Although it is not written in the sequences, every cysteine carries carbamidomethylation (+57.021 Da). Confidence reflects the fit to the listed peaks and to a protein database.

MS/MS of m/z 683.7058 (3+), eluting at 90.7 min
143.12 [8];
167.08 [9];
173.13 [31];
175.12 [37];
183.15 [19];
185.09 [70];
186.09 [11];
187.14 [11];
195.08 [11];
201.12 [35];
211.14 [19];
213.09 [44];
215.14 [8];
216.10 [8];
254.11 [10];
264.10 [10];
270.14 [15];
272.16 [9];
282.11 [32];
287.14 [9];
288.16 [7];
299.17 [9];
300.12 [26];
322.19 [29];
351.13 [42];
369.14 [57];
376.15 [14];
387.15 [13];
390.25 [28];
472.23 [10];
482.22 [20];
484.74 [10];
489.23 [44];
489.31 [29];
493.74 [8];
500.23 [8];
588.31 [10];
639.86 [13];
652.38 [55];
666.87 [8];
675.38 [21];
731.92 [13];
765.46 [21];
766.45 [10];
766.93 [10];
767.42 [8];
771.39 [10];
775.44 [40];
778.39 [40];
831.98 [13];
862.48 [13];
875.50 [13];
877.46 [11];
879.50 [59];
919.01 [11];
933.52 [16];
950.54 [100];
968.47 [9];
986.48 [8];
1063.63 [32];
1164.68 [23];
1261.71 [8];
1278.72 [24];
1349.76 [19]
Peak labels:
175.12: y_1 +R
390.25: y_3 +SK
489.31: y_4 +V
652.38: y_5 +Y
765.46: y_6 +L
879.50: y_7 +N
950.54: y_8 +A
1063.63: y_9 +L
1164.68: y_10 +T
1278.72: y_11 +N
639.86: y_11^2+
1349.76: y_12 +A
675.38: y_12^2+
731.92: y_13^2+ +L
775.44: y_14^2+ +S
831.98: y_15^2+ +I
875.50: y_16^2+ +S
919.01: y_17^2+ +S
213.09: b_2 +DP
300.12: b_3 +S
387.15: b_4 +S
500.23: b_5 +I
771.39: b_8 +SLA
986.48: b_10 +NT
862.48: y_7-NH3
933.52: y_8-NH3
666.87: y_12-NH3^2+
195.08: b_2-H2O
282.11: b_3-H2O
369.14: b_4-H2O
482.22: b_5-H2O
968.47: b_10-H2O
185.09: a_2
173.13: int. SI-CO
186.09: int. AN
187.14: int. TL-CO
201.12: int. SI
215.14: int. TL
216.10: int. NT
270.14: int. SSI-H2O
272.16: int. SLA
287.14: int. ANT
288.16: int. SSI
299.17: int. LAN
Top candidate: DPSSISLANTLANLYVSKR
Probability: 99%
Close rivals: none found
Elemental formula: C89H149N25O30
Theoretical neutral mass: 2048.0902 Da
Organism: Myxococcus xanthus
Measured neutral mass: 2048.096 Da

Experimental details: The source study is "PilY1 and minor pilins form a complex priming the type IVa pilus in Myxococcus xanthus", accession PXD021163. Sample from Myxococcus xanthus DK 1622. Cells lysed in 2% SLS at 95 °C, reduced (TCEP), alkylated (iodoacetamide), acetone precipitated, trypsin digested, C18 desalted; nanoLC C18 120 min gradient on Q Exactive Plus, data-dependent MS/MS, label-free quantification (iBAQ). Sample conditions: strain: DK1622 derivative. The protease used was trypsin.